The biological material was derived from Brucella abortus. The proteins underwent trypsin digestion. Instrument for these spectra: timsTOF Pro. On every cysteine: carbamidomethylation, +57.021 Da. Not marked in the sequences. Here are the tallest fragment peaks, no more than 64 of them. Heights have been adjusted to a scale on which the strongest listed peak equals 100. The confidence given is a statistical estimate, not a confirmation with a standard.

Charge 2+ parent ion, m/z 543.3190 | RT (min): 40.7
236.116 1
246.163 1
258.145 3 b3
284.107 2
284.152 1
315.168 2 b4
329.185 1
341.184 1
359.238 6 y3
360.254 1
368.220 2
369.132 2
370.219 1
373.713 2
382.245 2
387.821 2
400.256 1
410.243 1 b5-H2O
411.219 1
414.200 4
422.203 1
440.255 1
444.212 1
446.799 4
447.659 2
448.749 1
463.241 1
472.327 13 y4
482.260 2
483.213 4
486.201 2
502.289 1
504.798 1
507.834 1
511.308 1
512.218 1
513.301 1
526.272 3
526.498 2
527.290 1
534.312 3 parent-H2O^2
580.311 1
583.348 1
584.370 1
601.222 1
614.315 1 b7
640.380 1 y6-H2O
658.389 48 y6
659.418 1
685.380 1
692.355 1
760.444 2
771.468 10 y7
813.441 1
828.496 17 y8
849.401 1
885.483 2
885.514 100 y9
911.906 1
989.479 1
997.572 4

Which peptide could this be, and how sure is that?
SLGGLDALIAR
Confidence: 99%

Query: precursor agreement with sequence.
The theoretical m/z is 543.3193, which gives an error of -0.6 ppm.

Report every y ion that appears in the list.
y3, y4, y6, y7, y8 and y9.

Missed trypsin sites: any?
None.